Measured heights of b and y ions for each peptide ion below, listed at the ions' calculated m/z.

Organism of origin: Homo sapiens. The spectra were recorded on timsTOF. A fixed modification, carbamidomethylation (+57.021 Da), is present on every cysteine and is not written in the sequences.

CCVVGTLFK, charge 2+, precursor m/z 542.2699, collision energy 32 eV
• 407.265=1.00 (y3)
• 763.471=0.94 (y7)
• 565.334=0.84 (y5)
• 664.403=0.58 (y6)
• 294.181=0.55 (y2)
• 321.069=0.28 (b2)
• 576.227=0.24 (b5)
• 420.137=0.23 (b3)
• 508.313=0.20 (y4)
• 519.205=0.16 (b4)
• 923.502=0.14 (y8)

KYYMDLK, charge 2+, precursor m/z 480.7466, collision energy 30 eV
• 832.391=1.00 (y6)
• 260.197=0.61 (y2)
• 506.264=0.55 (y4)
• 669.328=0.55 (y5)
• 455.229=0.50 (b3)
• 375.224=0.48 (y3)
• 701.296=0.48 (b5)
• 814.380=0.36 (b6)
• 292.166=0.08 (b2)

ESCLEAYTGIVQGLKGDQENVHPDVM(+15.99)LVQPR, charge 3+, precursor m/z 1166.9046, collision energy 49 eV
• 1323.687=1.00 (y24 2+)
• 925.447=0.85 (y16 2+)
• 1046.036=0.67 (y18 2+)
• 1097.010=0.63 (b20 2+)
• 1070.566=0.51 (y9)
• 1138.576=0.51 (y20 2+)
• 1263.600=0.49 (b23 2+)
• 490.197=0.38 (b4)
• 853.340=0.36 (b7)
• 975.467=0.30 (b18 2+)
• 989.494=0.20 (y17 2+)
• 1215.074=0.18 (b22 2+)
• 690.276=0.17 (b6)
• 1011.409=0.09 (b9)

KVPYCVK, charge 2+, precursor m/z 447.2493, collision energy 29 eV
• 666.328=1.00 (y5)
• 406.212=0.56 (y3)
• 648.317=0.37 (b5)
• 765.396=0.37 (y6)
• 246.181=0.23 (y2)
• 569.275=0.16 (y4)

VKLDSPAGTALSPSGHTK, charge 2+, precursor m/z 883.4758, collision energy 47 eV
• 442.241=1.00 (y4)
• 1053.594=0.88 (b11)
• 385.219=0.84 (y3)
• 228.171=0.71 (b2)
• 341.255=0.63 (b3)
• 456.282=0.47 (b4)
• 1140.626=0.42 (b12)
• 1425.697=0.42 (y15)
• 1223.638=0.38 (y13)
• 1310.670=0.38 (y14)
• 940.510=0.36 (b10)
• 1055.548=0.31 (y11)
• 826.442=0.31 (y8)
• 711.404=0.30 (b7)
• 713.358=0.29 (y7)
• 626.326=0.25 (y6)
• 543.314=0.06 (b5)
• 1538.781=0.06 (y16)

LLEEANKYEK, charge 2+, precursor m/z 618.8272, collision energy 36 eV
• 567.314=1.00 (y4)
• 227.175=0.68 (b2)
• 356.218=0.51 (b3)
• 752.394=0.42 (y6)
• 439.219=0.39 (y3)
• 881.436=0.30 (y7)
• 1123.563=0.28 (y9)
• 681.357=0.27 (y5)
• 798.436=0.27 (b7)
• 1010.479=0.23 (y8)
• 1090.542=0.16 (b9)
• 670.341=0.07 (b6)

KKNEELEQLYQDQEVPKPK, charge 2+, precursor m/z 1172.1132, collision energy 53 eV
• 825.483=1.00 (y7)
• 999.511=0.48 (b8)
• 244.166=0.47 (y2)
• 469.313=0.42 (y4)
• 629.325=0.35 (b5)
• 697.424=0.29 (y6)
• 871.452=0.26 (b7)
• 1112.595=0.22 (b9)

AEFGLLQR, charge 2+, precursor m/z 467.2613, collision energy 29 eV
• 733.436=1.00 (y6)
• 586.367=0.96 (y5)
• 303.178=0.94 (y2)
• 518.261=0.85 (b5)
• 416.262=0.83 (y3)
• 529.346=0.69 (y4)

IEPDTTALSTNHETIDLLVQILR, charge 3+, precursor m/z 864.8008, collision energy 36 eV
• 401.287=1.00 (y3)
• 1069.594=0.90 (y19 2+)
• 876.486=0.80 (y15 2+)
• 741.498=0.72 (y6)
• 1019.071=0.72 (y18 2+)
• 969.609=0.55 (y8)
• 1175.634=0.50 (y21 2+)
• 982.994=0.50 (b18 2+)
• 529.346=0.47 (y4)
• 628.414=0.40 (y5)
• 854.582=0.22 (y7)
• 832.970=0.21 (y14 2+)

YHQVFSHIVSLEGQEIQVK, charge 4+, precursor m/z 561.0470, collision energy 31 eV
• 556.288=1.00 (b9 2+)
• 450.212=0.96 (b7 2+)
• 762.357=0.94 (b6)
• 374.240=0.90 (y3)
• 506.754=0.88 (b8 2+)
• 599.804=0.81 (b10 2+)
• 429.188=0.73 (b3)
• 801.446=0.58 (y7)
• 899.416=0.58 (b7)
• 675.325=0.57 (b5)
• 528.257=0.56 (b4)
• 616.366=0.55 (y5)
• 487.324=0.49 (y4)
• 301.130=0.43 (b2)
• 744.425=0.29 (y6)
• 1111.568=0.23 (b9)

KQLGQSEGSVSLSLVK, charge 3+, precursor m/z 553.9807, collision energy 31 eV
• 646.413=1.00 (y6)
• 427.266=0.93 (b4)
• 745.482=0.78 (y7)
• 246.181=0.74 (y2)
• 386.203=0.70 (b7 2+)
• 642.357=0.64 (b6)
• 889.535=0.64 (y9)
• 559.381=0.62 (y5)
• 555.325=0.50 (b5)
• 370.245=0.47 (b3)
• 1018.578=0.42 (y10)
• 771.400=0.38 (b7)
• 446.297=0.25 (y4)
• 1105.610=0.24 (y11)
• 832.514=0.17 (y8)
• 915.453=0.15 (b9)